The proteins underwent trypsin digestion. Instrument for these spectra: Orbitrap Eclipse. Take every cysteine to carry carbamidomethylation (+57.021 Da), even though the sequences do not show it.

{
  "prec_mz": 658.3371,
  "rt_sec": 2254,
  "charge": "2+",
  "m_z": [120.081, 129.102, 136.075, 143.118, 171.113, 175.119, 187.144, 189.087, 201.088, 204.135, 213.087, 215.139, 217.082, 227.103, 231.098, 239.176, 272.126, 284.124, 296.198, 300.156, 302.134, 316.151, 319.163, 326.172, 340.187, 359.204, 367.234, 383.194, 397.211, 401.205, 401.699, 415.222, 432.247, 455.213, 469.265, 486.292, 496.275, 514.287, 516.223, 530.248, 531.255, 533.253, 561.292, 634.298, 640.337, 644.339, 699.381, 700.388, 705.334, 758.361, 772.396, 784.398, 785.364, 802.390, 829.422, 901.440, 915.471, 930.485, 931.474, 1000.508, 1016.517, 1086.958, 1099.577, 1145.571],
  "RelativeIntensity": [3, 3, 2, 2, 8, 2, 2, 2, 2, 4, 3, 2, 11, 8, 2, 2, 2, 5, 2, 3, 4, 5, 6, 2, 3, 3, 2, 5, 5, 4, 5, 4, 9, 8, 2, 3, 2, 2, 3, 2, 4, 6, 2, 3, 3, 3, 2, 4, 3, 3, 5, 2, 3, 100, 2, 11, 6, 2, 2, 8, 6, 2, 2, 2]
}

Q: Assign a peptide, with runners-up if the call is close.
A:
#1 VAETLPATPCTR (0.99)

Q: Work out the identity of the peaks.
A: 143.118 [a2]; 171.113 [b2]; 175.119 [y1]; 187.144 [internal TL-CO]; 201.088 [internal AE]; 213.087 [internal ET-H2O]; 215.139 [internal TL]; 231.098 [internal ET]; 284.124 [internal AET-H2O]; 300.156 [b3]; 302.134 [internal AET]; 383.194 [b4-H2O]; 401.205 [b4]; 401.699 [y7^2]; 486.292 [a5]; 496.275 [b5-H2O]; 514.287 [b5]; 516.223 [y4-NH3]; 533.253 [y4]; 634.298 [y5]; 705.334 [y6]; 785.364 [y7-NH3]; 802.390 [y7]; 915.471 [y8]; 1016.517 [y9]; 1145.571 [y10]
Likely co-fragmented peptide: SEVVEQLGDSPR, charge 2, m/z 658.33; its peaks: 217.082 [b2]; 316.151 [b3]; 359.204 [y3]; 415.222 [b4]; 531.255 [y5]; 644.339 [y6]; 772.396 [y7]; 901.440 [y8]; 1000.508 [y9]; 1099.577 [y10]